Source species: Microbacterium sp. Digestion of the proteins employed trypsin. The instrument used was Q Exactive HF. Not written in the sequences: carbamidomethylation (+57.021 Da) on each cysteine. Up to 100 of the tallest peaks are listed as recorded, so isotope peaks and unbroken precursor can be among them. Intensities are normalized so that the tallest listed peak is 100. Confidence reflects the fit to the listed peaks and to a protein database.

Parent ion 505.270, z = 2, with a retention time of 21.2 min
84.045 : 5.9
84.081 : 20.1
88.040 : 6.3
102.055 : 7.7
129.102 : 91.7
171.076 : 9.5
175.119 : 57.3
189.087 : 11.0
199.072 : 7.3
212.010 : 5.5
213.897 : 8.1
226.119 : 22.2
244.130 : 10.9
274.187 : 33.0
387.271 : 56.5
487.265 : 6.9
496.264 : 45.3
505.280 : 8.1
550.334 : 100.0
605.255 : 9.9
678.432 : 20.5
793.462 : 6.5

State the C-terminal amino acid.
The residue is arginine (R).

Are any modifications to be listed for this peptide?
None to report.

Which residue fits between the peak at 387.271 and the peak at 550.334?
The distance between the peaks is 163.063, which fits the residue mass of tyrosine (Y), 163.063.

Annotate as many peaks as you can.
175.12	y1
274.19	y2
387.27	y3
550.33	y4
678.43	y5
793.46	y6
199.07	b2-H2O
605.26	b5-H2O
102.06	a1
189.09	a2
496.26	p-H2O²⁺
244.13	internal-DK
84.05	imm(E-H2O)
84.08	imm(K-NH3)
88.04	imm(D)

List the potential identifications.
ESDKYIVR [99%]